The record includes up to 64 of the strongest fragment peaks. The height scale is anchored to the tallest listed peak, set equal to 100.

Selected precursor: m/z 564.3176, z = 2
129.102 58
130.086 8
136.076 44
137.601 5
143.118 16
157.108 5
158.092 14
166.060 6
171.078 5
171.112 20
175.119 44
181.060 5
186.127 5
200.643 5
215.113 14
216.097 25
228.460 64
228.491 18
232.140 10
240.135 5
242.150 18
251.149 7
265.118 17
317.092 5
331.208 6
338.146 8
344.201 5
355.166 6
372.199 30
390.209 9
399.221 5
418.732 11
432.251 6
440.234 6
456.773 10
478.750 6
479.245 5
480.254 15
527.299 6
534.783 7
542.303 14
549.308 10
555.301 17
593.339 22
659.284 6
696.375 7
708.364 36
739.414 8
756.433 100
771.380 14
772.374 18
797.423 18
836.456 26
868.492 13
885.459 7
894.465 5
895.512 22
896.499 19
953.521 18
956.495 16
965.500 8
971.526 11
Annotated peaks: 756.433 (y7); 175.119 (y1); 372.199 (b3); 216.097 (b2); 895.512 (y8-NH3); 896.499 (b8); 797.423 (b7); 953.521 (b9); 158.092 (y1-NH3); 215.113 (y2-NH3); 456.773 (y8^2); 232.140 (y2); 390.209 (b7-H2O^2); 739.414 (y7-NH3); 696.375 (b6); 355.166 (b3-NH3); 331.208 (y3); 432.251 (y4); 440.234 (b8-NH3^2); 157.108 (y1-H2O); 344.201 (a3); 399.221 (b7^2)
Ranked matches:
#1 SQRPNLTVGR | 99%
Formula: C46H82N18O15; Monoisotopic mass: 1126.6207 Da; Mass error: -0.1 ppm; Explained intensity: 40%; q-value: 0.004; Protein: Cytoskeleton-associated protein 2-like (CKAP2L, Q8IYA6); Location: 376-385; Taxon: Homo sapiens; Neutral mass: 1126.621 Da; Peptide ends: one end was not made by the enzyme

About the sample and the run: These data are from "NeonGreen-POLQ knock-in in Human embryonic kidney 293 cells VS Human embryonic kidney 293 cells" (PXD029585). This one is from Homo sapiens. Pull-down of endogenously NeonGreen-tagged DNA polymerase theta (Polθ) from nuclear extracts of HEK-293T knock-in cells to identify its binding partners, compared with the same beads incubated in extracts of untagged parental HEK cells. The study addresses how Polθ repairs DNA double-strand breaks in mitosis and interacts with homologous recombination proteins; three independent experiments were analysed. Experimental condition: strain: HEK-293T; material: nuclear extract; extract: mNeonGreen-Trap immunoprecipitation. The proteins had been digested by trypsin. Instrument: Orbitrap Exploris 480, HCD.